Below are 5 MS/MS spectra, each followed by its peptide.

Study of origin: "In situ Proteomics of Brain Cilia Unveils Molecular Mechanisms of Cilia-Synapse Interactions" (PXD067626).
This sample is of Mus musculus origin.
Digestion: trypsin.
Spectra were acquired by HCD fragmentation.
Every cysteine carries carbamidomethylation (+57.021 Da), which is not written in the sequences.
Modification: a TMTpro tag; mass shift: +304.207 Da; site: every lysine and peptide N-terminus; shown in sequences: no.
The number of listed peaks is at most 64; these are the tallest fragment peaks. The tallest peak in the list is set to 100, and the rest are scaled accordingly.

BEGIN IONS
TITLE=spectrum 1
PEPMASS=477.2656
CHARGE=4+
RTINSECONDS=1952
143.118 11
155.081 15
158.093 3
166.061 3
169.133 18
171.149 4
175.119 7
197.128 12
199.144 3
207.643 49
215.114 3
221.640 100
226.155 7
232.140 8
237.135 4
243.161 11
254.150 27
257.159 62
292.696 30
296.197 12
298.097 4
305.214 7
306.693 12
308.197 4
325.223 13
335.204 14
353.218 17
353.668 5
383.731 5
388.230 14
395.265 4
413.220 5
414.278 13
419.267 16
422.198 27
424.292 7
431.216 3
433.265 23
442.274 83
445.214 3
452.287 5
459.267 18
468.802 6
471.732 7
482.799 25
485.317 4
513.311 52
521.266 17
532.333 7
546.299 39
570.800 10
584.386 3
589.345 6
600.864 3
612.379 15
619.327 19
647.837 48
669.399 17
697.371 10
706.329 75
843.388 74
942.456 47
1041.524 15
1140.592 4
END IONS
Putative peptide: HAVGPVVVHCSAGVGR, probability 0.99
Stretches of unproven order: G13-V14
Fragment ions: 175.12: y1 +R, 232.14: y2 +G, 388.23: y4 +GV, 459.27: y5 +A, 546.30: y6 +S, 706.33: y7 +C, 353.67: y7++, 843.39: y8 +H, 422.20: y8++, 942.46: y9 +V, 471.73: y9++, 1041.52: y10 +V, 521.27: y10++, 1140.59: y11 +V, 570.80: y11++, 619.33: y12++ +P, 413.22: y12+++, 647.84: y13++ +G, 697.37: y14++ +V, 442.27: b1 +H, 221.64: b1++, 513.31: b2 +A, 257.16: b2++, 612.38: b3 +V, 306.69: b3++, 669.40: b4 +G, 335.20: b4++, 383.73: b5++ +P, 433.27: b6++ +V, 482.80: b7++ +V, 532.33: b8++ +V, 600.86: b9++ +H, 158.09: y1-NH3, 215.11: y2-NH3, 414.28: a1, 485.32: a2, 584.39: a3, 155.08: int GP, 169.13: int PV-CO, 171.15: int VV-CO, 197.13: int PV, 199.14: int VV, 237.14: int VH, 254.15: int VGP, 296.20: int PVV, 298.10: int HC, 353.22: int VGPV, 395.27: int PVVV, 305.21: whole tag

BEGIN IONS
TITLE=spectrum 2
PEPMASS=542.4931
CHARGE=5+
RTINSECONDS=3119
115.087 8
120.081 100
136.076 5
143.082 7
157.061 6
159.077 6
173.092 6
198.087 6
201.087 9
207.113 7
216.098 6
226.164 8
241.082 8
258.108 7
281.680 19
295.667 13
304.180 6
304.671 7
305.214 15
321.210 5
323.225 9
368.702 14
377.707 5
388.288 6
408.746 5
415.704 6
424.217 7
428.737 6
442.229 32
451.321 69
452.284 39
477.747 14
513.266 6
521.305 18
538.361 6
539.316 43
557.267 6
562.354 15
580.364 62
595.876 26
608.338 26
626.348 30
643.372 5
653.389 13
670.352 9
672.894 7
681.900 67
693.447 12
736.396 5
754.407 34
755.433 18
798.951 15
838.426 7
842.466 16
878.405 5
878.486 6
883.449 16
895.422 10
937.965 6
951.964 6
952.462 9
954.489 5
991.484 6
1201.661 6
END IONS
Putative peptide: FSSQEAASSFGDDRLLIEK, probability 0.99
Stretches of unproven order: none
Fragment ions: 451.32: y1 +K, 226.16: y1++, 580.36: y2 +E, 693.45: y3 +I, 538.36: y6++ +RLL, 595.88: y7++ +D, 653.39: y8++ +D, 681.90: y9++ +G, 755.43: y10++ +F, 798.95: y11++ +S, 842.47: y12++ +S, 452.28: b1 +F, 539.32: b2 +S, 626.35: b3 +S, 754.41: b4 +Q, 883.45: b5 +E, 954.49: b6 +A, 895.42: b14++, 951.96: b15++ +L, 562.35: y2-H2O, 281.68: y2-H2O++, 672.89: y9-H2O++, 521.31: b2-H2O, 608.34: b3-H2O, 736.40: b4-H2O, 115.09: int AA-CO, 143.08: int AA, 159.08: int AS, 173.09: int EA-CO, 198.09: int SQ-H2O, 201.09: int EA, 216.10: int SQ, 258.11: int QE, 120.08: imm. F, 305.21: whole tag, 952.46: b15++ isotope

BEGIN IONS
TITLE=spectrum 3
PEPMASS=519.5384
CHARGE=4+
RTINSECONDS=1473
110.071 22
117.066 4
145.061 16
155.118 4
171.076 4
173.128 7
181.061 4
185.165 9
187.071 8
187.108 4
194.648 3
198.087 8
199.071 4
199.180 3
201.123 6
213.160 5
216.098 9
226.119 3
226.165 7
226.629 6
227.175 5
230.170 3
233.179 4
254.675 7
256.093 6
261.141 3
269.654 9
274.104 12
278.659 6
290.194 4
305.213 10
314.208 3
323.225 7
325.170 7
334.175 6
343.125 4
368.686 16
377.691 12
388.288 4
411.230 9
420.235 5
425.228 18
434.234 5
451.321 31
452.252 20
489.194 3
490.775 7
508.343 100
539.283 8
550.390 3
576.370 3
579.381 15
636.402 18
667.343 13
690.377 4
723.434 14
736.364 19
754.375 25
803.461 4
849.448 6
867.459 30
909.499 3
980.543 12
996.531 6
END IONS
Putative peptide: M(ox)SQSIIVSGESGAGK, probability 0.99
Stretches of unproven order: G9-E10
Fragment ions: 451.32: y1 +K, 226.17: y1++, 508.34: y2 +G, 254.68: y2++, 579.38: y3 +A, 290.19: y3++, 636.40: y4 +G, 723.43: y5 +S, 909.50: y7 +GE, 996.53: y8 +S, 452.25: b1 +M(ox), 539.28: b2 +S, 667.34: b3 +Q, 754.38: b4 +S, 867.46: b5 +I, 980.54: b6 +I, 690.38: b4-CH4SO, 736.36: b4-H2O, 803.46: b5-CH4SO, 849.45: b5-H2O, 117.07: int SG-CO, 145.06: int SG, 173.13: int SI-CO, 185.17: int IV-CO, 187.07: int GE, 187.11: int VS, 198.09: int SQ-H2O, 199.18: int II-CO, 201.12: int SI, 213.16: int IV, 216.10: int SQ, 227.18: int II, 256.09: int SGE-H2O, 274.10: int SGE, 314.21: int SII, 305.21: whole tag

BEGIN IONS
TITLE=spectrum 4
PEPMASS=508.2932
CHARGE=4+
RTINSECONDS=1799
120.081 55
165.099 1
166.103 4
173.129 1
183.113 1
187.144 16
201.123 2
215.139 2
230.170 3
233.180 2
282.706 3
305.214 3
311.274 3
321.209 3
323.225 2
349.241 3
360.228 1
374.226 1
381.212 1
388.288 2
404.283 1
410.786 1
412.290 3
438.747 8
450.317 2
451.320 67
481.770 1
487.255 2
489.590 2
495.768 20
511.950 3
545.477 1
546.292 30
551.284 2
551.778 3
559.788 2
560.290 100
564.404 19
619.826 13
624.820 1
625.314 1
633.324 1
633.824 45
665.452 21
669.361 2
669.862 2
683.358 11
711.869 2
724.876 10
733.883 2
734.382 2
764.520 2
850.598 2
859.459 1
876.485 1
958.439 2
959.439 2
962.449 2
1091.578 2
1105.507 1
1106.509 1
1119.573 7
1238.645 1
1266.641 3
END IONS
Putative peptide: RTNAENEFVTIK, probability 0.99
Stretches of unproven order: R1-A4
Fragment ions: 451.32: y1 +K, 564.40: y2 +I, 282.71: y2++, 665.45: y3 +T, 764.52: y4 +V, 374.23: b4++, 876.49: b5 +E, 438.75: b5++, 495.77: b6++ +N, 1119.57: b7 +E, 560.29: b7++, 1266.64: b8 +F, 633.82: b8++, 683.36: b9++ +V, 733.88: b10++ +T, 669.36: y9-NH3++, 859.46: b5-NH3, 487.26: b6-NH3++, 551.28: b7-H2O++, 551.78: b7-NH3++, 624.82: b8-H2O++, 625.31: b8-NH3++, 724.88: b10-H2O++, 1091.58: a7, 1238.65: a8, 173.13: int VT-CO, 183.11: int VT-H2O, 187.14: int TI-CO, 201.12: int VT, 215.14: int TI, 120.08: imm. F, 305.21: whole tag, 669.86: y9-NH3++ isotope, 734.38: b10++ isotope

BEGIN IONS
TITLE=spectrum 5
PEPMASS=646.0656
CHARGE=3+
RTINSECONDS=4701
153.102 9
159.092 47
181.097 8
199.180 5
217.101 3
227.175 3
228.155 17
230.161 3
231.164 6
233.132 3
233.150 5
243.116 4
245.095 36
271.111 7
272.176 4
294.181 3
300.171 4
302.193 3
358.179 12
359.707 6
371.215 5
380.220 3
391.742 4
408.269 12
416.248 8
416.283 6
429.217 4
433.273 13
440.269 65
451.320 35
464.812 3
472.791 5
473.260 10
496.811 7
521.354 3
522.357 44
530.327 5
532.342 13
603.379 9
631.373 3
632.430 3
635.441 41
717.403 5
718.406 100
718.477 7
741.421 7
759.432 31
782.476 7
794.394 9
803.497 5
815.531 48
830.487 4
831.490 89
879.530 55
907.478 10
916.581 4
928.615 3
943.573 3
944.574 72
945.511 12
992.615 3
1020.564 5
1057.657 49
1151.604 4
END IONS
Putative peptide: QVADIILPM(ox)LAK, probability 0.99
Stretches of unproven order: none
Fragment ions: 451.32: y1 +K, 522.36: y2 +A, 635.44: y3 +L, 782.48: y4 +M(ox), 391.74: y4++, 879.53: y5 +P, 440.27: y5++, 992.62: y6 +L, 496.81: y6++, 433.27: b1 +Q, 532.34: b2 +V, 603.38: b3 +A, 718.41: b4 +D, 831.49: b5 +I, 944.57: b6 +I, 1057.66: b7 +L, 718.48: y4-CH4SO, 815.53: y5-CH4SO, 408.27: y5-CH4SO++, 928.62: y6-CH4SO, 464.81: y6-CH4SO++, 803.50: a5, 916.58: a6, 199.18: int II-CO, 217.10: int PM(ox)-CO, 227.18: int II, 245.10: int PM(ox), 358.18: int LPM(ox), 429.22: int PM(ox)LA